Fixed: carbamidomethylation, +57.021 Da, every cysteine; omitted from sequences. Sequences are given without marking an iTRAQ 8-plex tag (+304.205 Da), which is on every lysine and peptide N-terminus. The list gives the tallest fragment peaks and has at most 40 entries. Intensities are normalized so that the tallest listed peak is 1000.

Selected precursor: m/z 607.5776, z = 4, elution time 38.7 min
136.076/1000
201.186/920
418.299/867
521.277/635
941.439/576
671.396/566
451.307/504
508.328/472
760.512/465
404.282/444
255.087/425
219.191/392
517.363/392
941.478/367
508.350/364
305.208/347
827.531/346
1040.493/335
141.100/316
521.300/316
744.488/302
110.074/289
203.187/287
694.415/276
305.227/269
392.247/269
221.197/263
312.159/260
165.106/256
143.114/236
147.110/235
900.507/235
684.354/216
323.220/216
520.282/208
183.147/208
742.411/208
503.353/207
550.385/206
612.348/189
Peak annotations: y2 = 508.350 | y3 = 671.396 | y6 = 900.507 | b1 = 392.247 | b2 = 521.277 | b3 = 684.354 | b5 = 941.439 | Imm-Y = 136.076
Candidate: SEYQEVLVFQSAAYGK - probable, 90%
Modifications: only the fixed ones
Calculated mass: 2426.2943 Da
Bond coverage: 7 of 15
Protein match: PABS domain-containing protein (Ahy_A08g038052, A0A445BSI1)
Position in protein: 95-110
Precursor neutral mass: 2426.281 Da

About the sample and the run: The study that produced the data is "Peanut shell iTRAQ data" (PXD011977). The sample comes from Arachis hypogaea. Proteomic identification and quantitation of peanut shells under different treatment conditions. Samples were iTRAQ-labelled, pooled into two multiplexed sets, and each set was separated into high-pH reversed-phase fractions analysed by LC-MS/MS. The sample: run type: fraction series; material: shell; extract: high-pH reversed-phase peptide fraction; itraq channels: mixed treatment conditions. Protease: trypsin. These spectra were measured on TripleTOF 5600.